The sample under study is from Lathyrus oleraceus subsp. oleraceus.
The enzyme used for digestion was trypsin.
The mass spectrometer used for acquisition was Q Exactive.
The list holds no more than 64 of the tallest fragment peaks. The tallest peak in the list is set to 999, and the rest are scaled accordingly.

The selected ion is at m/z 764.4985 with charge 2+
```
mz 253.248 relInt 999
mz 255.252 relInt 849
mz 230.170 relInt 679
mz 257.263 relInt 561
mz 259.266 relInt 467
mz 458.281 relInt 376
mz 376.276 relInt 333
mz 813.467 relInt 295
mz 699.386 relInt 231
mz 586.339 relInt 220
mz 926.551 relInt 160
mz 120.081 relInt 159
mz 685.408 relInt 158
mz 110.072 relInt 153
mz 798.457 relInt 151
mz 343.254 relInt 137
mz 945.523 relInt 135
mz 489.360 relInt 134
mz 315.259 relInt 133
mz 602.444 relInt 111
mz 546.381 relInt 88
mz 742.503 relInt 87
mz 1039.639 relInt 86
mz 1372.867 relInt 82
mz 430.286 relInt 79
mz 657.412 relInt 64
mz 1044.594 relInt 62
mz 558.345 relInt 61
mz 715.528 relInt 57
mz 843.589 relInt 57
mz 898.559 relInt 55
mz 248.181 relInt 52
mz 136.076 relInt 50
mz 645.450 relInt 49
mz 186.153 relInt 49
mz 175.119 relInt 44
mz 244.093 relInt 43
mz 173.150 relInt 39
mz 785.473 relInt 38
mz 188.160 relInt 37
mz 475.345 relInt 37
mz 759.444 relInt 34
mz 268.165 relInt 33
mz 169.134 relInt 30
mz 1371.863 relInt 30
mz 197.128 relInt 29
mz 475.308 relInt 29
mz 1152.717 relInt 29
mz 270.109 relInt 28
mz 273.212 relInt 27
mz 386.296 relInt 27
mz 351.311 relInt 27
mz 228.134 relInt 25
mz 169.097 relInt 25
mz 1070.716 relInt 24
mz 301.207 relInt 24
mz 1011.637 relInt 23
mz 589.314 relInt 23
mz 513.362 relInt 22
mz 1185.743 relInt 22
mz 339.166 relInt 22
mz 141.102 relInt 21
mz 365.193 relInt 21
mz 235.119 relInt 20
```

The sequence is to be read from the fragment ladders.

Precursor record: m/z 764.4985 | charge 2+ | neutral mass 1526.982 Da.

y ions, from the C-terminus, starting at water plus a proton (19.018):
y1 376.276: +357.258 = K(+229.16)
y2 489.360: +113.084 = L/I
y3 602.444: +113.084 = L/I
y4 715.528: +113.084 = L/I
y5 843.589: +128.061 = Q
y7 1070.716: +227.127 = a gap that fits A + R, or L/I + N, or Q + V (order open)
y8 1185.743: +115.027 = D
Taking the last y ion from MH+ leaves 342.25 = L/I with the terminal +229.16

The b series is read from the N-terminus and starts from a proton (1.007):
b1 343.254: +342.247 = L/I with the terminal +229.16
b2 458.281: +115.027 = D
b3 586.339: +128.058 = Q
b4 685.408: +99.069 = V
b5 813.467: +128.059 = Q
b6 926.551: +113.084 = L/I
b7 1039.639: +113.088 = L/I
b8 1152.717: +113.078 = L/I
MH+ - H2O - last b ion: 357.26 = K(+229.16)

matched_peptide = [TMT6plex]-LDQVQLLLK[TMT6plex]; calculated_mass = 1526.980 Da. These steps cannot tell L from I.

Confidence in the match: 0.99
Interpreted peaks: 376.28 = y1, 489.36 = y2, 602.44 = y3, 715.53 = y4, 843.59 = y5, 1070.72 = y7, 1185.74 = y8, 343.25 = b1, 458.28 = b2, 586.34 = b3, 685.41 = b4, 813.47 = b5, 926.55 = b6, 1039.64 = b7, 1152.72 = b8, 315.26 = a1, 430.29 = a2, 558.35 = a3, 657.41 = a4, 785.47 = a5, 898.56 = a6, 1011.64 = a7, 230.17 = whole tag